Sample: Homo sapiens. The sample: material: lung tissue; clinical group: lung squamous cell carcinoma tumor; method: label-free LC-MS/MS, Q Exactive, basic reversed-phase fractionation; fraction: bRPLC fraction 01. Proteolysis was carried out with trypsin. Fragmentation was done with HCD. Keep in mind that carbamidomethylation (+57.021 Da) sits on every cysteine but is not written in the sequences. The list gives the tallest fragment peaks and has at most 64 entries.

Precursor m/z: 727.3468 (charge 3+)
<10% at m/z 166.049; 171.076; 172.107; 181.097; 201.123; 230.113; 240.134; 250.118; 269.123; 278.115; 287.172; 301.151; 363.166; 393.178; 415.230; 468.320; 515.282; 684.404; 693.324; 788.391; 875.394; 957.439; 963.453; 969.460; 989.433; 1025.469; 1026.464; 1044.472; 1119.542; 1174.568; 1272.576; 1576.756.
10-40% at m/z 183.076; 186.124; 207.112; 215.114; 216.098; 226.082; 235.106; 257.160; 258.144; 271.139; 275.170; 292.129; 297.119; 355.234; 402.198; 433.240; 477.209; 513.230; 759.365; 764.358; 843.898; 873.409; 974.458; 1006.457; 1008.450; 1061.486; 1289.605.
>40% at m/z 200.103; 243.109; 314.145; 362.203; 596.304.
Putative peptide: [+43.0058]-AQAYQTGKDISTNYYASQK (very strong)
Mods: carbamylation on the N-terminus | Elemental formula: C94H142N26O34 | Monoisotopic mass: 2179.0182 Da | Precursor mass error: +0.2 ppm | Intensity explained: 83% | Bonds covered: 14 of 18 | From protein: Endoplasmin (HSP90B1, P14625) | Protein positions: 664-682 | Species: Homo sapiens | Measured neutral mass: 2179.019 Da
Fragment annotation:
mz,ion
172.107,internal QA-CO
186.124,internal GK
200.103,internal QA
201.123,internal IS
207.112,internal AY-CO
215.114,a2
216.098,internal TN
226.082,b2-NH3
230.113,internal QT
235.106,internal AY
243.109,b2
250.118,internal NY-CO
257.160,y2-H2O
258.144,y2-NH3
275.170,y2
278.115,internal NY
287.172,internal TGK
292.129,internal YQ
297.119,b3-NH3
301.151,internal GKD
314.145,b3
362.203,y3
363.166,internal QAY
393.178,internal YQT
402.198,internal TGKD
415.230,y4-H2O
433.240,y4
477.209,b4
596.304,y5
759.365,y6
788.391,y14++
843.898,y15-NH3++
873.409,y7
969.460,y17++
974.458,y8
989.433,b9-NH3
1006.457,b9
1008.450,b18-H2O++
1061.486,y9
1119.542,b10
1174.568,y10
1272.576,y11-NH3
1289.605,y11